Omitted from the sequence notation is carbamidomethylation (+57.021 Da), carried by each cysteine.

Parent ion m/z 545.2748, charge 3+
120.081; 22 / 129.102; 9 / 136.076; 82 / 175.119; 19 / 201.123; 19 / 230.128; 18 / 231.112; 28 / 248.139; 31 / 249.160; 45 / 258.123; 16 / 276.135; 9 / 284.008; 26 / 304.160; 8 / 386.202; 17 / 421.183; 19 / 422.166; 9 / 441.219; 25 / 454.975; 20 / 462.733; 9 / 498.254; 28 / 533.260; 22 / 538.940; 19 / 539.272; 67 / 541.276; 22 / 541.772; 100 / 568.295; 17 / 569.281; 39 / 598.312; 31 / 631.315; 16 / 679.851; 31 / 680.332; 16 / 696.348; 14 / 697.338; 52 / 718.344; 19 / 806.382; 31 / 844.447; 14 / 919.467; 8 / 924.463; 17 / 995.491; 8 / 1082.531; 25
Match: QFYISANLQQHQ[+0.9840]R - 0.99
Modified residues: deamidation on Q12; Formula: C72H108N22O22; Precursor error: +1.0 ppm; Intensity explained: 72%; Backbone bonds with an ion: 10 of 12; Measured neutral mass: 1632.803 Da
Fragment assignments:
y1	175.119
y2	304.160
y3	441.219
y4	569.281
y5	697.338
y7	924.463
y7 2+	462.733
y8	995.491
y8 2+	498.254
y9	1082.531
y9 2+	541.772
y10 2+	598.312
y11 2+	679.851
b2	276.135
y9-NH3 2+	533.260
b2-H2O	258.123
b3-H2O	421.183
b3-NH3	422.166
b7-H2O	806.382
b8-H2O	919.467
a2	248.139
prec-H2O 3+	539.272
int(IS)	201.123
int(ISAN)	386.202
imm(F)	120.081
imm(Y)	136.076

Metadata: The sample originates from Homo sapiens. Protein cleavage by trypsin. Fragmentation method: HCD.